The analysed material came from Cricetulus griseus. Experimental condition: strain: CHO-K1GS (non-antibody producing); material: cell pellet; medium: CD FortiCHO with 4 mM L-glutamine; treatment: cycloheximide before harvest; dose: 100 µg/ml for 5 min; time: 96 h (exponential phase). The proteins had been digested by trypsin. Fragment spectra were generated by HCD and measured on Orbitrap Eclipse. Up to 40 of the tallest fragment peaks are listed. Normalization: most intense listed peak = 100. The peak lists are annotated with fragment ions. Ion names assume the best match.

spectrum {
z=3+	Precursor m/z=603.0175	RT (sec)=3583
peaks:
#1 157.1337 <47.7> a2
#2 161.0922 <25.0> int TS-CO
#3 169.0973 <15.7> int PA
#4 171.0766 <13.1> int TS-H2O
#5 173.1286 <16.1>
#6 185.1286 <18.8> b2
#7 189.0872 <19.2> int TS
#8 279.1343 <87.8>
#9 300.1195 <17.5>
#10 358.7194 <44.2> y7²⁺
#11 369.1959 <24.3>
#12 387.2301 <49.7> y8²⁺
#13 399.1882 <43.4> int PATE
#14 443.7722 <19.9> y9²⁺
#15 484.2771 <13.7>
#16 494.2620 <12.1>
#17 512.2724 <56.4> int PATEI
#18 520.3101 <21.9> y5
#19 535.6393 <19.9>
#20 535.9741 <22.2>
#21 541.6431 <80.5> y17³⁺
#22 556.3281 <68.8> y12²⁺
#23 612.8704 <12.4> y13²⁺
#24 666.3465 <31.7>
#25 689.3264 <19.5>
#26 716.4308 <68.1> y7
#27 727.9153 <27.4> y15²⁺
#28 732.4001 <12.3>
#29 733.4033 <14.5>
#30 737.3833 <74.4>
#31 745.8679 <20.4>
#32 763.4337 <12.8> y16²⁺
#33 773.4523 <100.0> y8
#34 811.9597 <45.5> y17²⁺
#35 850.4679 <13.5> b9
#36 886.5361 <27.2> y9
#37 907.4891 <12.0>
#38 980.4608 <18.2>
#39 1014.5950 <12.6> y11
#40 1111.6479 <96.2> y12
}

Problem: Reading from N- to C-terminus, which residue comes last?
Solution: The residue is lysine (K).

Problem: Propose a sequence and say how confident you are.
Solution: ALPATEIPGALGPVTSGKK
Certainty: 99%